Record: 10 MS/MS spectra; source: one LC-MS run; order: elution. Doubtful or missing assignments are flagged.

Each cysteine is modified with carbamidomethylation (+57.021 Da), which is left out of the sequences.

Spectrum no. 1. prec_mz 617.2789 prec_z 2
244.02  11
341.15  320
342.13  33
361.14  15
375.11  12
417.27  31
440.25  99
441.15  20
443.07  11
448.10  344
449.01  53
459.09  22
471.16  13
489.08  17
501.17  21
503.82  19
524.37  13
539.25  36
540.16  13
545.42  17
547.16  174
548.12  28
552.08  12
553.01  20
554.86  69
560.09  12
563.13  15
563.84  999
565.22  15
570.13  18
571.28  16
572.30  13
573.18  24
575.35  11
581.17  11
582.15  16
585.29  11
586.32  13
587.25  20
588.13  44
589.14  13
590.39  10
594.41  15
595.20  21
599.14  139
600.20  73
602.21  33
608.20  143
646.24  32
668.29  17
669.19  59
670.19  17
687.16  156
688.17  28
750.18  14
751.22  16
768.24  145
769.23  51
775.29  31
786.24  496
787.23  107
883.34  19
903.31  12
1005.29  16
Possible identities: {"ADGSQEVVP[Oxidation]CR": "70%"}
Measured neutral mass: 1232.543 Da
Ions assigned:
y3 448.10
y3 isotope 449.01
b5 459.09
y4 547.16
y4 isotope 548.12
b6 588.13
b6 isotope 589.14
prec-H2O^2 608.20
y5 646.24
b7-H2O 669.19
b7 687.16
b7 isotope 688.17
b8-H2O 768.24
y6 775.29
b8 786.24
b8 isotope 787.23

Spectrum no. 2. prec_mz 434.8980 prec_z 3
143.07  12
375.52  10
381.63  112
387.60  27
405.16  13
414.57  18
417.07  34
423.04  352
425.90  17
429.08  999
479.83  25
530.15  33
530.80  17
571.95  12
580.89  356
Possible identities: {"AATTVNGGTVHFK": "70%"}
Measured neutral mass: 1301.672 Da
Ions assigned:
y11-H2O^3 381.63
prec-H2O^3 429.08
y9^2 479.83
y11^2 580.89

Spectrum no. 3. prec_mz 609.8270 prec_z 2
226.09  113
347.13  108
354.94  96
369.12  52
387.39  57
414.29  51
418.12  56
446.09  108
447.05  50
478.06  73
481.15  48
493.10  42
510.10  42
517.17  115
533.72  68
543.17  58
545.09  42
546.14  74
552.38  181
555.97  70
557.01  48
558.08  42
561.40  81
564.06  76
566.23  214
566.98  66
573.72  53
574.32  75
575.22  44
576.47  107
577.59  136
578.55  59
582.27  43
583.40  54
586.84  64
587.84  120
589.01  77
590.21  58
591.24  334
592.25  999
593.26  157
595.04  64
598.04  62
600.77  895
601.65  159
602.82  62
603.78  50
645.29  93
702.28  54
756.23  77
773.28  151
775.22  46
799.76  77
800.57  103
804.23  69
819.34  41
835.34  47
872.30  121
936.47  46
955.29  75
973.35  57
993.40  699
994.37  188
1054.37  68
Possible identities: {"PQGYQQAVTVK": "99%"}
Cleavages seen: 8 of 10
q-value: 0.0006
Measured neutral mass: 1217.639 Da
Ions assigned:
b2 226.09
y3 347.13
a4 418.12
b4 446.09
y5 517.17
a5 546.14
y10-H2O^2 552.38
y10^2 561.40
prec-H2O^2 600.77
y6 645.29
b6 702.28
b7 or y7 773.28
b8 872.30
y8 936.47
b9-H2O 955.29
b9 973.35
y9 993.40
y9 isotope 994.37
b10-H2O 1054.37

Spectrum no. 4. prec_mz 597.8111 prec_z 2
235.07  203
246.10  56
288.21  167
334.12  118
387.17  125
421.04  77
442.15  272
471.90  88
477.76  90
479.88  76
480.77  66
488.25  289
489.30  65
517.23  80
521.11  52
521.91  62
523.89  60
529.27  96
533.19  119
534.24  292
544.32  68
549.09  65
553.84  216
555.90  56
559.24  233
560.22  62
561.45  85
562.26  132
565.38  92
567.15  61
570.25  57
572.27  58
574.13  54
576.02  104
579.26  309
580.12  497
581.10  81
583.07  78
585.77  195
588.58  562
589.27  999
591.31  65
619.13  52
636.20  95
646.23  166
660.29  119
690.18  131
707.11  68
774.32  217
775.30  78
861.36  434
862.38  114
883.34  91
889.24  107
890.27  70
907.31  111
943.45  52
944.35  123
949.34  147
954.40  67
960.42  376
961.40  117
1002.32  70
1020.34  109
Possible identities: {"AM[Dioxidation]VSNTATVLR": "90%"}
Cleavages seen: 10 of 10
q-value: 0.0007
Measured neutral mass: 1193.608 Da
Ions assigned:
b2 235.07
y2 288.21
b3 334.12
y3 387.17
b4 421.04
y4 488.25
y4 isotope 489.30
b5-H2O 517.23
y5 559.24
y5 isotope 560.22
y10^2 562.26
prec-H2O^2 588.58
b6-NH3 619.13
b6 636.20
y6 660.29
b7-NH3 690.18
b7 707.11
y7 774.32
y7 isotope 775.30
y8 861.36
y8 isotope 862.38
b9-H2O 889.24
b9 907.31
y9-NH3 943.45
y9 960.42
y9 isotope 961.40
b10-H2O 1002.32
b10 1020.34

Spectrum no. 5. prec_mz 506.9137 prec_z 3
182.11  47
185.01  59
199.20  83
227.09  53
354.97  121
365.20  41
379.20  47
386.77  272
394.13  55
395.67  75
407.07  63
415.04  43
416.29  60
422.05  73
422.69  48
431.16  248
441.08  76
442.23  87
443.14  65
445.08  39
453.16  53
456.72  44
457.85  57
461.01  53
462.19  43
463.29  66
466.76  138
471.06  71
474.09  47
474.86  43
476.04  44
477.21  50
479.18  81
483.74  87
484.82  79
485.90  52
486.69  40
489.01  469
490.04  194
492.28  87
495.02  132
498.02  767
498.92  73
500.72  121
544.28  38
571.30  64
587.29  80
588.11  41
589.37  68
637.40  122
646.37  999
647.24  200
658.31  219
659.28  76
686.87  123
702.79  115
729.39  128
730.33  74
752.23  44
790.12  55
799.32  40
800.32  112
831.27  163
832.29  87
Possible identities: {"HM[Oxidation]GW[Dioxidation]TEAADLIVK": "80%"}
Measured neutral mass: 1517.719 Da
Ions assigned:
y7^2 365.20
b6-H2O^2 386.77
b6^2 395.67
b7^2 431.16
b8^2 466.76
y5 587.29
y5 isotope 588.11
y10^2 589.37
b11^2 637.40
y6 658.31
y6 isotope 659.28
b12^2 686.87
y7 729.39
y7 isotope 730.33
b6 790.12

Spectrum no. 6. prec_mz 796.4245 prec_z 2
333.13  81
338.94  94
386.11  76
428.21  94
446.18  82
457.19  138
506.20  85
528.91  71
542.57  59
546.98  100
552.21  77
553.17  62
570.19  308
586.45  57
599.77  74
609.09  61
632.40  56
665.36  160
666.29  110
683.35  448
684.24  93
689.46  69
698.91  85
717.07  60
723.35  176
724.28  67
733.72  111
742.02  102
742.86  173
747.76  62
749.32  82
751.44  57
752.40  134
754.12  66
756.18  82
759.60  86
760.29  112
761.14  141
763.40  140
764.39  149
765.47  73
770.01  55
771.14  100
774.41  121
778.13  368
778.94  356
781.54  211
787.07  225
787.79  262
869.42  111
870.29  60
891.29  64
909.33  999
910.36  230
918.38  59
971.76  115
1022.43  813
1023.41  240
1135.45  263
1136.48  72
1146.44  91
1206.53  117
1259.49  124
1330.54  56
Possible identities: {"ASQVAILN[Deamidated]ANYIASR": "95%"}
Cleavages seen: 9 of 14
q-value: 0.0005
Measured neutral mass: 1590.834 Da
Ions assigned:
y3 333.13
b4 386.11
y4-H2O 428.21
y4 446.18
b5 457.19
b6-H2O 552.21
b6 570.19
y5 609.09
b7-H2O 665.36
b7 683.35
b7 isotope 684.24
y6 723.35
y6 isotope 724.28
b9 869.42
b9 isotope 870.29
y8-H2O 891.29
y8 909.33
y8 isotope 910.36
y9 1022.43
y9 isotope 1023.41
y10 1135.45
y10 isotope 1136.48
b11 1146.44
y11 1206.53
b12 1259.49
b13 1330.54

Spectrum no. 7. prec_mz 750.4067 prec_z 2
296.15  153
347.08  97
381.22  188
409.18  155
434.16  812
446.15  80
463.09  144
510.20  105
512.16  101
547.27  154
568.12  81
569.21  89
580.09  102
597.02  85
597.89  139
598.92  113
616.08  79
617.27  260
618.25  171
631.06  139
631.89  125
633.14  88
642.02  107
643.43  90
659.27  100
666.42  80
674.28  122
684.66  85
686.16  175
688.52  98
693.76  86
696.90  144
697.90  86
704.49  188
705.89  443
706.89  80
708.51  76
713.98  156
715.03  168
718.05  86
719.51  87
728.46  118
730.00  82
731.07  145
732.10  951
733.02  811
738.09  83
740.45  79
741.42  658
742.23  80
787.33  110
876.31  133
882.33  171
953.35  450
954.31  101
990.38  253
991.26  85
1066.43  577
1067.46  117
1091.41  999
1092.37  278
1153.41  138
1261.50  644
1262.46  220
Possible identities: {"[Delta:H(2)C(2)]-VIGITNEEAISTAR": "90%"}
Cleavages seen: 9 of 13
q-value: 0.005
Measured neutral mass: 1498.799 Da
Ions assigned:
b3 296.15
y3 347.08
a4 381.22
b4 409.18
y4 434.16
b5 510.20
y5 547.27
y6 618.25
prec-H2O^2 741.42
y8 876.31
b8 882.33
b9 953.35
b9 isotope 954.31
y9 990.38
y9 isotope 991.26
b10 1066.43
b10 isotope 1067.46
y10 1091.41
y10 isotope 1092.37
b11 1153.41
y12 1261.50
y12 isotope 1262.46

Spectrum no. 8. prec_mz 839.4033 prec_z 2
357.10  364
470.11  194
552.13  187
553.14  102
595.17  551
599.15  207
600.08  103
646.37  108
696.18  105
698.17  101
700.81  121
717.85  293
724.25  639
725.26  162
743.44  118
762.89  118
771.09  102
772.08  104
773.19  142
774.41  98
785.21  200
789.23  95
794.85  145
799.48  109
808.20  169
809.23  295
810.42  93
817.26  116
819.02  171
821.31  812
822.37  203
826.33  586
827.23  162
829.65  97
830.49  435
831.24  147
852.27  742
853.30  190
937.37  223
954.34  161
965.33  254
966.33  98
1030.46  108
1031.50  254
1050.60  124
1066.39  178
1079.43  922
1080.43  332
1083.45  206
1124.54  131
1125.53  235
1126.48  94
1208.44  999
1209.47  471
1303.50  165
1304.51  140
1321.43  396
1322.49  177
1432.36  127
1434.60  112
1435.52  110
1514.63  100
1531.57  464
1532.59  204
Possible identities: {"DQLLENLQEGM[Dioxidation]EVK": "85%"}
Cleavages seen: 10 of 13
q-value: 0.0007
Measured neutral mass: 1676.792 Da
Ions assigned:
b3 357.10
b4 470.11
y5 595.17
b5 599.15
b5 isotope 600.08
b6-NH3 696.18
y12^2 717.85
y6 724.25
y6 isotope 725.26
b7-NH3 809.23
b7-NH3 isotope 810.42
b7 826.33
b7 isotope 827.23
prec-H2O^2 830.49
y7 852.27
y7 isotope 853.30
b8-NH3 937.37
b8 954.34
y8 965.33
y8 isotope 966.33
b9-NH3 1066.39
y9 1079.43
y9 isotope 1080.43
b9 1083.45
y10 1208.44
y10 isotope 1209.47
b11 1303.50
y11 1321.43
y11 isotope 1322.49
y12 1434.60
y12 isotope 1435.52
b13-NH3 1514.63
b13 1531.57
b13 isotope 1532.59

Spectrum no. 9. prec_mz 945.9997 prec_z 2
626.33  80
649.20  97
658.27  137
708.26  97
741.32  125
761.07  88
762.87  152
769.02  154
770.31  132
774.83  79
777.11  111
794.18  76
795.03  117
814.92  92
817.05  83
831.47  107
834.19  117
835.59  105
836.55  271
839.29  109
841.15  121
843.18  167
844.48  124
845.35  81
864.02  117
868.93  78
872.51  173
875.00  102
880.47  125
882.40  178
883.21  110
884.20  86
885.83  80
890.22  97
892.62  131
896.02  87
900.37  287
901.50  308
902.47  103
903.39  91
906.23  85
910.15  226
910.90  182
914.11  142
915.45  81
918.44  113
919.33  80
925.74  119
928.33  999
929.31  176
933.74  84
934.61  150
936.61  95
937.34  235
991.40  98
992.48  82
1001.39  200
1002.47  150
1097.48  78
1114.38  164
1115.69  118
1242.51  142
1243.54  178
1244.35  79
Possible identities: {"GYIN[Deamidated]SLGALTGGQALQQAK": "70%"}
Measured neutral mass: 1889.985 Da
Ions assigned:
b6 649.20
y6 658.27
y9 900.37
b10 991.40
y10 1001.39
y10 isotope 1002.47
y11-NH3 1097.48
y13 1242.51

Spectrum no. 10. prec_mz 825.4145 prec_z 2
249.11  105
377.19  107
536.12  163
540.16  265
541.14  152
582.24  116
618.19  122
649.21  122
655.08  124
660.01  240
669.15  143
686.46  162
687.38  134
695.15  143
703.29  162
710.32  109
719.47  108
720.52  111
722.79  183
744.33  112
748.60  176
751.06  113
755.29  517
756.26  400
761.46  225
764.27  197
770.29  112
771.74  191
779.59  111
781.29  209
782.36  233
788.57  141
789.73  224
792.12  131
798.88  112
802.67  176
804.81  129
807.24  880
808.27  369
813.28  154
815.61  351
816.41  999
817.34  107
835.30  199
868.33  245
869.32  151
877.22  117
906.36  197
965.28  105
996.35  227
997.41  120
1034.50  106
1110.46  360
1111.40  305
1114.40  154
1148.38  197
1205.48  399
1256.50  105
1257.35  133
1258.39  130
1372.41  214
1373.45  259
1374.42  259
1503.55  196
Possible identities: {"[Delta:H(2)C(2)]-AFSIGGGQADALM[Oxidation]LEK": "80%"}
Measured neutral mass: 1648.814 Da
Ions assigned:
y4 536.12
y5 649.21
y13^2 660.01
y6-NH3 or y14^2 703.29
y6 720.52
b8 744.33
prec-H2O^2 816.41
y7 835.30
y8 906.36
y9 1034.50
b12 1114.40
y11 1148.38
y12 1205.48
b14 1374.42
b15 1503.55

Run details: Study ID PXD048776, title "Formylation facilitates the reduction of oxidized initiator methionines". The sample derives from Escherichia coli. Sample details: method: C18 nanoLC, Orbitrap Fusion Lumos, positive mode, DDA CID. Cleavage enzyme: trypsin. MS2 fragmentation method: CID. Fragment m/z values are accurate only to about 0.5.